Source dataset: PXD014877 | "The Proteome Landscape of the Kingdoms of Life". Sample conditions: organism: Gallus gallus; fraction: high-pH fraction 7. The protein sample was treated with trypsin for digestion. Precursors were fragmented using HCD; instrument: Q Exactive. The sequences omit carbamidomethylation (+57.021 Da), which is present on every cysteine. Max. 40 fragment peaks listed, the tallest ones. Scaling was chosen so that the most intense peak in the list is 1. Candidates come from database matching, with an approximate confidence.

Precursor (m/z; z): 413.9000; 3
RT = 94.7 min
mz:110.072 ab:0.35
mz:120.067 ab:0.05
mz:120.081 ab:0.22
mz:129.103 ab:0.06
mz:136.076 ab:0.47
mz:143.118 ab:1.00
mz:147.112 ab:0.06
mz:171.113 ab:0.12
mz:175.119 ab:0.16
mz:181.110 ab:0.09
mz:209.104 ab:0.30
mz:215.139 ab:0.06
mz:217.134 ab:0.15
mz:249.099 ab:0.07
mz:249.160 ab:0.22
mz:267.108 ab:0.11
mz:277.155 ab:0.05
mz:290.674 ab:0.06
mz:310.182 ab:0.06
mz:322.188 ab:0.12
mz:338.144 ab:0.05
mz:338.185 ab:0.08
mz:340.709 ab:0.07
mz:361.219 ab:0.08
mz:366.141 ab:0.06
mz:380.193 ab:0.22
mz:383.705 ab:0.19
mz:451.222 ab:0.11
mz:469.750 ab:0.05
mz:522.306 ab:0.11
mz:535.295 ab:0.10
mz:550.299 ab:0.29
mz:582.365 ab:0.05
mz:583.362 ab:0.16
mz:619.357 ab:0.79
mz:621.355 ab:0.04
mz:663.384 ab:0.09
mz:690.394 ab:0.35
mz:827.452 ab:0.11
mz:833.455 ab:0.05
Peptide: GILEHAPAIYR, confident, 99%
Mods: none
Theoretical neutral mass: 1238.6772 Da
Error: +0.8 ppm
Intensity explained: 76%
Cleavages seen: 7 of 10
From protein: N-acetyltransferase 8B (putative,/pseudo (NAT8B, A0A8V0Z1K2)
Species: Gallus gallus
Order taken from the database: G1-I2, L3-E4, A8-I9
Ion assignments:
  110.072 immonium H
  136.076 immonium Y
  143.118 a2
  171.113 b2
  175.119 y1
  181.110 internal HA-28
  209.104 internal HA
  249.099 internal EH-18
  249.160 internal IY-28
  267.108 internal EH
  277.155 internal IY
  310.182 y5^2
  338.144 internal EHA
  338.185 y2
  380.193 internal LEH
  469.750 y8-18^2
  522.306 y4
  535.295 y9^2
  550.299 b5
  619.357 y5
  690.394 y6
  827.452 y7